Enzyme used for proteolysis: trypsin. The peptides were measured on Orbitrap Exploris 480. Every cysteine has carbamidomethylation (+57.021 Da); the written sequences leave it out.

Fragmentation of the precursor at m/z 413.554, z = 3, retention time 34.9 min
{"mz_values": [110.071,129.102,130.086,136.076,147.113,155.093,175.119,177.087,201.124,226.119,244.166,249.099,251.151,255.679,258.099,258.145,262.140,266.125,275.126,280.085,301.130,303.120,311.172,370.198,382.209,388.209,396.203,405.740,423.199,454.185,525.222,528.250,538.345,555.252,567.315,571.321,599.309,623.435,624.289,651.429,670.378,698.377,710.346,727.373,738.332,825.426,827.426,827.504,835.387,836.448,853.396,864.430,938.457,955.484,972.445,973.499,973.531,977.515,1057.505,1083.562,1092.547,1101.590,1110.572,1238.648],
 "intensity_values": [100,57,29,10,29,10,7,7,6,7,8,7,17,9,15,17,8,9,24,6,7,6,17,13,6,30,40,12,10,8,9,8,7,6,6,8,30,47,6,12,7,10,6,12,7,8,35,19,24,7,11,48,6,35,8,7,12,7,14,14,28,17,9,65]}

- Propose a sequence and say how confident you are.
  HQALREEIDK (high)

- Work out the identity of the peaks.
  110.071: H immonium; 129.102: y1-H2O+; 130.086: y1-NH3+; 147.113: y1+; 249.099: b2-NH3+; 262.140: y2+; 266.125: b2+; 864.430: b7+; 973.531: y8+; 977.515: b8+; 1092.547: b9+; 1101.590: y9+; 1238.648: precursor+

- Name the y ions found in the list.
  y1, y2, y8 and y9.